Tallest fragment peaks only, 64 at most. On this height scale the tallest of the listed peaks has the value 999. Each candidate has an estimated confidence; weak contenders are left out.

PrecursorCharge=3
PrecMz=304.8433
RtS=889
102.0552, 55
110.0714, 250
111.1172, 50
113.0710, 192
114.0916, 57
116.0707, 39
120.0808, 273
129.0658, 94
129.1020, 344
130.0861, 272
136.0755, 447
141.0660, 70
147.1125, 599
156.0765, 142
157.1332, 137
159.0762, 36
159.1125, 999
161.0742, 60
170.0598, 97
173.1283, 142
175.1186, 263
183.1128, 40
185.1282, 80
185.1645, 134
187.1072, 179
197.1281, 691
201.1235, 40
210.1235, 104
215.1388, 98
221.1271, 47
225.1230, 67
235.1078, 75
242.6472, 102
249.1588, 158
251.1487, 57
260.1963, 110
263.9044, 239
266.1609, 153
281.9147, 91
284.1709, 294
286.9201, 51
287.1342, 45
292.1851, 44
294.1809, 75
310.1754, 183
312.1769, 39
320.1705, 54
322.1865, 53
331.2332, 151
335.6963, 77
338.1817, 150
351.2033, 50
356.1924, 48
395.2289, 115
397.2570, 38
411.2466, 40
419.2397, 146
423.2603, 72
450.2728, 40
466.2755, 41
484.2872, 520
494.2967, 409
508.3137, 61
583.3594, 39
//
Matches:
1. ELSVSIHK (confidence 0.99)
Molecular formula: C40H69N11O13
Monoisotopic mass: 911.5076 Da
Precursor mass error: +0.5 ppm
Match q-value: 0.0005
Protein match: Malate dehydrogenase 1, peroxisomal (PMDH1, O82399)
Residues: 340-347
Precursor neutral mass: 911.508 Da
Matched peaks:
102.0552 a1
110.0714 immonium H
129.1020 y1-H2O
130.0861 y1-NH3
147.1125 y1
215.1388 a2
225.1230 b2-H2O
242.6472 y4++
266.1609 y2-H2O
284.1709 y2
292.1851 y5++
320.1705 internal SIH-H2O
335.6963 y6++
338.1817 internal SIH
397.2570 y3
466.2755 y4-H2O
484.2872 y4
583.3594 y5

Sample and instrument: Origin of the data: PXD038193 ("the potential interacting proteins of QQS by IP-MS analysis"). The sample derives from Arabidopsis thaliana. Anthers at flower stages 12-15 were collected; proteins were immunoprecipitated via the FLAG or GFP tag and analysed by LC-MS/MS on an LTQ instrument. Sample conditions: material: anthers; time: flower stage 12-15; genotype: QQS overexpression (35S:QQS-Flag); extract: anti-FLAG immunoprecipitation. For digestion, trypsin was used. Spectra from LTQ, fragmentation method HCD.